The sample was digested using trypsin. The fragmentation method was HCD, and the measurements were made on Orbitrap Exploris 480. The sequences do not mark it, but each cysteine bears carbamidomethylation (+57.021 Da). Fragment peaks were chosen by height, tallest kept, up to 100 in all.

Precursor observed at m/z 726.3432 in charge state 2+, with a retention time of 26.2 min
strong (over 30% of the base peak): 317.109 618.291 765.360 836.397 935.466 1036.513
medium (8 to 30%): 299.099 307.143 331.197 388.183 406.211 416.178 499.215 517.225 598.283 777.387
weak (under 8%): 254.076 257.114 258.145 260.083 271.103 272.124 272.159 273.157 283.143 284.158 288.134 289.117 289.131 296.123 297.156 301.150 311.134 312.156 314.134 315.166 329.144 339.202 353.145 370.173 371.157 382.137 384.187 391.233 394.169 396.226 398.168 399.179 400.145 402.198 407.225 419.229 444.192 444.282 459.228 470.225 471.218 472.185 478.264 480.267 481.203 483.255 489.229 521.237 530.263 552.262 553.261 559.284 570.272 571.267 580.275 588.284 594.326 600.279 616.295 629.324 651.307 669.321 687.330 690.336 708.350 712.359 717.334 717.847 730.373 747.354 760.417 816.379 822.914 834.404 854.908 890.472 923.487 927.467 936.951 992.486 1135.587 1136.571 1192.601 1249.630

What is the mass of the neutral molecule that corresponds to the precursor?
Neutral mass = 2 × (m/z − 1.00728) = 1450.672 Da.

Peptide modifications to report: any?
No, there is none to report.

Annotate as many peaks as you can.
GVT internal = 258.145, TVA internal = 272.159, y2-H2O = 289.131, b4-H2O = 299.099, SGGV internal = 301.150, y2 = 307.143, PDV internal = 312.156, GGVT internal = 315.166, b4 = 317.109, a5 = 388.183, b5-H2O = 398.168, y3 = 406.211, b5 = 416.178, TVAF internal = 419.229, y8-H2O^2 = 459.228, PDVC internal = 472.185, a6 = 489.229, b6-H2O = 499.215, b6 = 517.225, y4 = 521.237, y10-H2O^2 = 559.284, b7-H2O = 598.283, y5-H2O = 600.279, b7 = 616.295, y5 = 618.291, b8-H2O = 669.321, b8 = 687.330, p-H2O^2 = 717.334, y6-H2O = 747.354, y6 = 765.360, b9 = 834.404, y7 = 836.397, y8 = 935.466, y9 = 1036.513, y10 = 1135.587, y11 = 1192.601, y12 = 1249.630

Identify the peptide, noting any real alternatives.
DSGGVTVAFPDVCK
Match confidence: 0.99

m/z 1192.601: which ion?
Identity of m/z 1192.601: y11 - the last 11 residues (GVTVAFPDVCK), charge 1+.

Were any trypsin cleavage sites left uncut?
No missed sites.

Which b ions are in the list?
b4, b5, b6, b7, b8 and b9.